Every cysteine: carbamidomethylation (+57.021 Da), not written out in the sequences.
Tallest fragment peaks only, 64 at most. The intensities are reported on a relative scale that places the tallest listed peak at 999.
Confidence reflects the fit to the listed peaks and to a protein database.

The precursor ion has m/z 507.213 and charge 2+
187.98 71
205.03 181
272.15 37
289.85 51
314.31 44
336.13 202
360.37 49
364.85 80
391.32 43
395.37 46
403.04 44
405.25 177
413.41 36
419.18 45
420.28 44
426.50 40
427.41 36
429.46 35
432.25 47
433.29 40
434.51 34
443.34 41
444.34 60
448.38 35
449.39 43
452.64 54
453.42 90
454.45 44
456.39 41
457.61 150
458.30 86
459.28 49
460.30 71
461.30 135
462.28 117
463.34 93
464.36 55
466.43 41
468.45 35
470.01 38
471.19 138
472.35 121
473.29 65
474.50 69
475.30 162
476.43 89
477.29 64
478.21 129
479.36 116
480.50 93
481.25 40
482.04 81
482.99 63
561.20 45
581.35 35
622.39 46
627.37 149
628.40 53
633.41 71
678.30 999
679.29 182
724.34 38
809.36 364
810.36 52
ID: GM(+15.99)MPQYDR
Conf.: almost certain
Mods: oxidation on M2; Elemental formula: C41H64N12O14S2; Theoretical neutral mass: 1012.4106 Da; Backbone bonds with an ion: 5 of 7; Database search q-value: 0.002; Protein: RNA-binding protein (TCDM_03380, V5BNY3); Position in protein: 113-120; Taxon: Trypanosoma cruzi; Neutral mass: 1012.411 Da
Assigned peaks:
b2 205.03
y2-H2O 272.15
b3 336.13
y6++ or a4 405.25
b5 561.20
y4 581.35
y5 678.30
y5 isotope 679.29
b6 724.34
y6 809.36
y6 isotope 810.36

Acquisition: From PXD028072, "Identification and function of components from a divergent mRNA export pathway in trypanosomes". Biological source: Trypanosoma cruzi Dm28c. Conditions of this sample: strain: Dm28c; treatment: pull-down bait TcSub2. Peptides were generated by digestion with trypsin. Instrument | LTQ Orbitrap XL ETD. Expect fragment mass errors of up to 0.5 m/z.